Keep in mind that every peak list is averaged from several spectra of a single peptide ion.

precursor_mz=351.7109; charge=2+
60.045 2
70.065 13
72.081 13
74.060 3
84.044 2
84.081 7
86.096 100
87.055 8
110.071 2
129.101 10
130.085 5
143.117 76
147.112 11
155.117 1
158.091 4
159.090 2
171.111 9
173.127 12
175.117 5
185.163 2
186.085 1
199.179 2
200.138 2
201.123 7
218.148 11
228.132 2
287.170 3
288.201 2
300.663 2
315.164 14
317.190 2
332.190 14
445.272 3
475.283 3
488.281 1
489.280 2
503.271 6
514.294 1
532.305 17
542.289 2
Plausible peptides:
- GLSLNAK 99%
Mods: none
Formula: C30H55N9O10
Monoisotopic mass: 701.4072 Da
Bonds covered: 5 of 6
Source protein: Alpha-1-acid glycoprotein 2 (Orm2, P07361)
Identified fragments:
imm(S) 60.045
imm(K-17) 84.081
imm(L/I) 86.096
imm(N) 87.055
y1-18 129.101
y1-17 130.085
a2 143.117
y1 147.112
int NA-28 158.091
b2 171.111
int NA 186.085
y2-18 200.138
y2-17 201.123
y2 218.148
int LN 228.132
y3-17 315.164
y3 332.190
y4 445.272
y5-18 514.294
y5 532.305

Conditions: Source organism: Mus musculus. These are HCD spectra.